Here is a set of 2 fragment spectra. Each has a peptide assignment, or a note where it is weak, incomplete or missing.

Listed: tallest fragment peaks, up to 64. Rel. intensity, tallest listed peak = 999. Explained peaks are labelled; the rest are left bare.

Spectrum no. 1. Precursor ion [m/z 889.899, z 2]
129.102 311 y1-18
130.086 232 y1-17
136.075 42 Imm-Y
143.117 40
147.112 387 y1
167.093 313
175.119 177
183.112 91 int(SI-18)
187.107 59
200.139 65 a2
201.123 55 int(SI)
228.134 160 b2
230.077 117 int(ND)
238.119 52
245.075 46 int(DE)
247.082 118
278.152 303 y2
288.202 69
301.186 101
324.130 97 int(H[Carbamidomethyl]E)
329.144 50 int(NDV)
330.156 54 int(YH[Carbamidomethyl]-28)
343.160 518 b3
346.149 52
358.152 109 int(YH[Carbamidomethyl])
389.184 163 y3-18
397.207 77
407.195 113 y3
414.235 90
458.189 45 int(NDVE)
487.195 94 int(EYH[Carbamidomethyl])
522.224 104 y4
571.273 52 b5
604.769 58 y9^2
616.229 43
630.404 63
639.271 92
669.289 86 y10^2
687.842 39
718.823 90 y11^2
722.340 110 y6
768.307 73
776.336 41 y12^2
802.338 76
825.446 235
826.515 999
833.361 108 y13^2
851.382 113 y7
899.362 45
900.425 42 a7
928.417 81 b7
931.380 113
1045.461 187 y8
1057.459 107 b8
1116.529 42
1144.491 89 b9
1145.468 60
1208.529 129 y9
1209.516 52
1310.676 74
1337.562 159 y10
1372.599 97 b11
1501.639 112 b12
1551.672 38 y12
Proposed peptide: LNDVEYH[Carbamidomethyl]ESIDEMK - strong, 90%
Formula: C75H115N19O29S
Backbone bonds with an ion: 13 of 13
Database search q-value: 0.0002

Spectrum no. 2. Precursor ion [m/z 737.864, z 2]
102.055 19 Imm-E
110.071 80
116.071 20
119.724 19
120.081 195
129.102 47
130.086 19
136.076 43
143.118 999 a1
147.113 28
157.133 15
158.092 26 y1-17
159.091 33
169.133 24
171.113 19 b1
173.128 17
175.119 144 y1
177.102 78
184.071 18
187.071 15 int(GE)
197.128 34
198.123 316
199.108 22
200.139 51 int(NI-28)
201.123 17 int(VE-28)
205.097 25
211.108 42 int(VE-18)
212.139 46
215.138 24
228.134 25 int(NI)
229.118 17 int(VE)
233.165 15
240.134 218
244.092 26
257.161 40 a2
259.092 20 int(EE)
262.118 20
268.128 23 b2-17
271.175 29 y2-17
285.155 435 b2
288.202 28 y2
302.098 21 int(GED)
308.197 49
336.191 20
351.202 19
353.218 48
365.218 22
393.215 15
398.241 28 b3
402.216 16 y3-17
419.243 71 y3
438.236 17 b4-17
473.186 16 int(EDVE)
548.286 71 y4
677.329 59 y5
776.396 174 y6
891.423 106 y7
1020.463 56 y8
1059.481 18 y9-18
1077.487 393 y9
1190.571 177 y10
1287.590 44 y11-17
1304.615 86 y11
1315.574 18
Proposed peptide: [Carbamidomethyl]-LNIGEDVEEMLR - moderate, 80%

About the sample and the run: The biological material was derived from Escherichia coli. Enzyme: trypsin. Instrument used: Q Exactive. Fragmentation used: HCD.